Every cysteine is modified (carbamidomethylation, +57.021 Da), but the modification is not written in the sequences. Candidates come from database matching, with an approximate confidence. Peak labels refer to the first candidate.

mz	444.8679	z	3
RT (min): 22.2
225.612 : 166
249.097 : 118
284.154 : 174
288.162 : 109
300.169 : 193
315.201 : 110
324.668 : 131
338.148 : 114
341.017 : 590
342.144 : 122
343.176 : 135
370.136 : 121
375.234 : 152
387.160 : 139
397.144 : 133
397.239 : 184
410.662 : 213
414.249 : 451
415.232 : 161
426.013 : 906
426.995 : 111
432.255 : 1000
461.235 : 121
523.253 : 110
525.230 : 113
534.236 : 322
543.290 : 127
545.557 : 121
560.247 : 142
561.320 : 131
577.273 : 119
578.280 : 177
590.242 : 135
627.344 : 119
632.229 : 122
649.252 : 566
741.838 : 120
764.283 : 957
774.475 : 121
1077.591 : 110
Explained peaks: b(3)-NH3 at 370.136, y(3) at 375.234, b(3) at 387.160, internal DHGS at 397.144, y(4)-H2O at 414.249, y(4)-NH3 at 415.232, y(4) at 432.255, b(4) at 534.236, b(5)-NH3 at 632.229, b(5) at 649.252, b(6) at 764.283
Assignment: RDDFDDHGSLR (firm, 99%)
Formula: C54H81N19O21
Theoretical neutral mass: 1331.5854 Da
Bonds covered: 6 of 10
Neutral mass: 1331.582 Da
Order not shown by the fragments: R1-D3, S9-R11

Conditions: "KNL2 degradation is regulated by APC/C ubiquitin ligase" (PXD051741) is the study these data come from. The sample material stems from Arabidopsis thaliana. Proteolytic enzyme: trypsin. The instrument used was maXis.